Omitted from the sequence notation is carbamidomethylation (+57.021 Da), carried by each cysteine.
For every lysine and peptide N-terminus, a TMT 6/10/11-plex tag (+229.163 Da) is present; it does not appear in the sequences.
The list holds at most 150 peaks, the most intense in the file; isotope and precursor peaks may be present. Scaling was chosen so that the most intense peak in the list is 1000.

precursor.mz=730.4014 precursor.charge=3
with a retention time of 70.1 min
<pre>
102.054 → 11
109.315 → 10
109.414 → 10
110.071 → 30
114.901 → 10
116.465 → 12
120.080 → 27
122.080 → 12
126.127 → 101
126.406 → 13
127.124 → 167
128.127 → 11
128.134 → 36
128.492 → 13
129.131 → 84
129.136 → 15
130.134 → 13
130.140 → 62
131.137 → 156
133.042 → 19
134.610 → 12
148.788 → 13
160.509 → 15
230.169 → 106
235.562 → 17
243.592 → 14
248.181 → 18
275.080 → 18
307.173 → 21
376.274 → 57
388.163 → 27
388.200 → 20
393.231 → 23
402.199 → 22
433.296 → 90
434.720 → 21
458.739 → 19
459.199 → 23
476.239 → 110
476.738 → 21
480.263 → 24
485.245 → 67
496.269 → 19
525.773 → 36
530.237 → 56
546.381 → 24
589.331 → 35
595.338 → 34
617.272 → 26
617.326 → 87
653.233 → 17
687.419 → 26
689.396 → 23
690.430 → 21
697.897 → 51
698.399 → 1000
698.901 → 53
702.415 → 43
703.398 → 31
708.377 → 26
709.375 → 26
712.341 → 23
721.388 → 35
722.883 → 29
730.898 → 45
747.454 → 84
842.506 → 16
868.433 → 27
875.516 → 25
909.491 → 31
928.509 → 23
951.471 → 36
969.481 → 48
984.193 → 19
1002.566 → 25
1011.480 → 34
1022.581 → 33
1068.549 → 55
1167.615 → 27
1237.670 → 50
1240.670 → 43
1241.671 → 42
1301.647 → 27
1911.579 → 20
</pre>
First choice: HEVSGETVVFQGGSLGK
Confidence: 99%
Close rivals: none
Calculated mass: 2188.1894 Da | Error: -3.2 ppm | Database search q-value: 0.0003 | Taxon: Felis catus | Observed mass: 2188.182 Da | Residues the ladder does not order: H1-E2, S4-E6, G13-S14
Interpreted peaks: 376.27 y1; 433.30 y2; 546.38 y3; 690.43 y5; 747.45 y6; 875.52 y7; 1022.58 y8; 496.27 b2; 595.34 b3; 868.43 b6; 434.72 b6^2; 969.48 b7; 485.25 b7^2; 1068.55 b8; 1167.62 b9; 951.47 b7-H2O; 476.24 b7-H2O^2; 525.77 b8-H2O^2; 102.05 E immonium; 110.07 H immonium; 120.08 F immonium; 230.17 tag ion; 126.13 reporter ion; 127.12 reporter ion; 128.13 reporter ion; 128.13 reporter ion; 129.13 reporter ion; 129.14 reporter ion; 130.13 reporter ion; 130.14 reporter ion; 131.14 reporter ion; 476.74 b7-H2O^2 13C

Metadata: The biological source of the sample is Felis catus. Recorded for this sample: material: kidney cortex. The peptides result from digestion with trypsin. Mass spectrometer used: Orbitrap Fusion Lumos.